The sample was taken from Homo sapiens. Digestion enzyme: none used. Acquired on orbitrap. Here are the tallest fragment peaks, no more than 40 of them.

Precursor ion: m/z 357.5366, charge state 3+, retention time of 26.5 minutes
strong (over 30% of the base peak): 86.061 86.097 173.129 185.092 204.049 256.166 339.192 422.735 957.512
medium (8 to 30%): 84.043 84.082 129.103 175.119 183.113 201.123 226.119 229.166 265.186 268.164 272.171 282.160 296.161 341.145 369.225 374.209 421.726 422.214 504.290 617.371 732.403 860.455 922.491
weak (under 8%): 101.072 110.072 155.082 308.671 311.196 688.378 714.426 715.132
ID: LPQDISNKR
ID confidence: 0.99
Alternatives: none
Molecular formula: C45H79N15O15
Calculated mass: 1069.5880 Da
Precursor error: -0.0 ppm
Share of listed intensity explained: 32%
Bonds covered: 6 of 8
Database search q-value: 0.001
Residues whose order the peaks leave open: S6-K8
Fragment ions:
* 957.51 = y8
* 86.10 = imm L/I
* 617.37 = y5
* 732.40 = y6
* 175.12 = y1
* 860.46 = y7
* 504.29 = y4
* 341.15 = int PQD
* 421.73 = y7-H2O²⁺
* 84.08 = imm K-NH3
* 101.07 = imm Q